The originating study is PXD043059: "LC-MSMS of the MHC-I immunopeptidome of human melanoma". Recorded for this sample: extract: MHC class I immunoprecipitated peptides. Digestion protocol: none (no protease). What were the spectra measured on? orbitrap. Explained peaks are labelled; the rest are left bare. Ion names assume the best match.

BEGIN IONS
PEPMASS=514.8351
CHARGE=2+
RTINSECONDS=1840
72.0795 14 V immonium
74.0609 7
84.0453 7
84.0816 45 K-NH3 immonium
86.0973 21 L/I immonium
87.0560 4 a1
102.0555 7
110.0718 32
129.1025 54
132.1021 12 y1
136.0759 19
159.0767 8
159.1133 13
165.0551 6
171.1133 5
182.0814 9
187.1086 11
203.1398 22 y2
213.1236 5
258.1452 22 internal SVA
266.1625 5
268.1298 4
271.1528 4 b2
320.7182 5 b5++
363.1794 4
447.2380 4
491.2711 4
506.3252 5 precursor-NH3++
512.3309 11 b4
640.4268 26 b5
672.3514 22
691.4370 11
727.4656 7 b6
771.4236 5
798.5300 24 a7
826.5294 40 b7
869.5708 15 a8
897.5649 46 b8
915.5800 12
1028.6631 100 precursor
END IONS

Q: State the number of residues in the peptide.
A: It contains 9 residues.

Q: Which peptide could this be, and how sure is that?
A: NRKIKSVAL (0.99)

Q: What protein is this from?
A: Choline transporter-like protein 1 (SLC44A1, Q8WWI5), residues 104 to 112.

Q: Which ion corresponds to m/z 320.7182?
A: At m/z 320.7182: b5++, corresponding to the first 5 residues (NRKIK), charge 2+.

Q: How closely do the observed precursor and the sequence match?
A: Computed m/z 514.8324, giving +5.3 ppm error.

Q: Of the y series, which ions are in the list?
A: y1 and y2.